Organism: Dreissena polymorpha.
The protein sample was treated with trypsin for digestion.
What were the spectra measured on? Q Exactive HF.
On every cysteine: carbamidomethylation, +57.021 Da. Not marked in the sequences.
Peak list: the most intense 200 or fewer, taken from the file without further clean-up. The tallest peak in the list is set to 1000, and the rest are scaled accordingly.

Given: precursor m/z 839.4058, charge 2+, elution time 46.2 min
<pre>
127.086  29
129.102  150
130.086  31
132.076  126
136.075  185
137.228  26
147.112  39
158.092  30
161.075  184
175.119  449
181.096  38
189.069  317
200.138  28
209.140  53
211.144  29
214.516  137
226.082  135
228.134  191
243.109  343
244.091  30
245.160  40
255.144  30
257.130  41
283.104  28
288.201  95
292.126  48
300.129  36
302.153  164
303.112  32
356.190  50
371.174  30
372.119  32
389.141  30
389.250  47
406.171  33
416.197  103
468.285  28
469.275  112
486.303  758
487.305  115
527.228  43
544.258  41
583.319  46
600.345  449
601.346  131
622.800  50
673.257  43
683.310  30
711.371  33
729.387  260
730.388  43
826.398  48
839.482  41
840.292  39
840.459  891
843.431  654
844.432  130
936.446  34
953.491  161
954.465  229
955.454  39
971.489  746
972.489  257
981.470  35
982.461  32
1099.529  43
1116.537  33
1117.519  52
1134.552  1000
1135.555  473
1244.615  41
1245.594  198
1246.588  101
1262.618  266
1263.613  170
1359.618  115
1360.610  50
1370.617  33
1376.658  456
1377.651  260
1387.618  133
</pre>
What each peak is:
175.119 y1
288.201 y2
389.250 y3
486.303 y4
600.345 y5
729.387 y6
843.431 y7
971.489 y8
1134.552 y9
1262.618 y10
1376.658 y11
189.069 b2
302.153 b3
416.197 b4
544.258 b5
158.092 y1-NH3
469.275 y4-NH3
583.319 y5-NH3
711.371 y6-H2O
826.398 y7-NH3
954.465 y8-NH3
1116.537 y9-H2O
1117.519 y9-NH3
1245.594 y10-NH3
622.800 y10-H2O 2+
1359.618 y11-NH3
527.228 b5-NH3
161.075 a2
200.138 internal IN-CO
226.082 internal NE-H2O
228.134 internal IN
243.109 internal NQ
244.091 internal NE
292.126 internal QY
356.190 internal INQ
406.171 internal NQY
136.075 immonium Y
487.305 y4 13C
601.346 y5 13C
730.388 y6 13C
844.432 y7 13C
972.489 y8 13C
1135.555 y9 13C
1246.588 y10-NH3 13C
1263.613 y10 13C
1360.610 y11-NH3 13C
1377.651 y11 13C
Suggested sequence: GMINQYQNENPTLR 0.99
Mods: none
Theoretical neutral mass: 1676.7941 Da
Matched intensity: 79%
Cleavages seen: 12 of 13
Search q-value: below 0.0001
Protein match: Ankyrin (DPMN_032705, A0A9D4RI74)
Protein positions: 262-275
Taxon: Dreissena polymorpha
Stretches of unproven order: G1-M2